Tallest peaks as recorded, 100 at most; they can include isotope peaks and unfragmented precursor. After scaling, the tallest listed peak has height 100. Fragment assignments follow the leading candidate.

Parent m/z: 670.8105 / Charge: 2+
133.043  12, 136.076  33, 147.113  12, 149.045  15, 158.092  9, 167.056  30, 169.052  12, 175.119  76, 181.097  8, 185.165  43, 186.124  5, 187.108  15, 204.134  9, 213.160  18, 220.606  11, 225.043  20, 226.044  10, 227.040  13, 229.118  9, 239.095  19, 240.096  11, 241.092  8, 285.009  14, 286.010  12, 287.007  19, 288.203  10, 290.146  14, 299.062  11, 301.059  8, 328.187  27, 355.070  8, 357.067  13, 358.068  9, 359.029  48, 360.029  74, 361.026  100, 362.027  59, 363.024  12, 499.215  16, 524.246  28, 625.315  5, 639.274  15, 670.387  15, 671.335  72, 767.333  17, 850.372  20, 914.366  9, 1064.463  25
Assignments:
175.119: y1 +R
290.146: y2 +D
524.246: y4 +SF
639.274: y5 +D
767.333: y6 +Q
914.366: y7 +M[Oxidation]
213.160: b2 +VL
328.187: b3 +D
158.092: y1-NH3
850.372: y7-CH4SO
1064.463: y9-CH4SO
185.165: a2
Sequence: VLDVM[Oxidation]QDSFDR
How sure: 99%
Lower-ranked matches: none close
Mods: oxidation on M5
Precursor mass error: -1.0 ppm
Matched intensity: 28%
Cleavages seen: 8 of 10
Protein: Clusterin (CLU, Q29482)
Protein positions: 171-181
Species: Equus caballus
Neutral mass: 1339.606 Da

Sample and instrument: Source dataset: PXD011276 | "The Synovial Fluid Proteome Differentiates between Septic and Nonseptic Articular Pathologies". Biological source: Equus caballus. Recorded for this sample: material: synovial fluid; health: healthy; collection: post mortem, abattoir; extract: ProteoMiner low-abundance protein enrichment, on-bead tryptic digest. enzyme=trypsin. The peptides were measured on Q Exactive.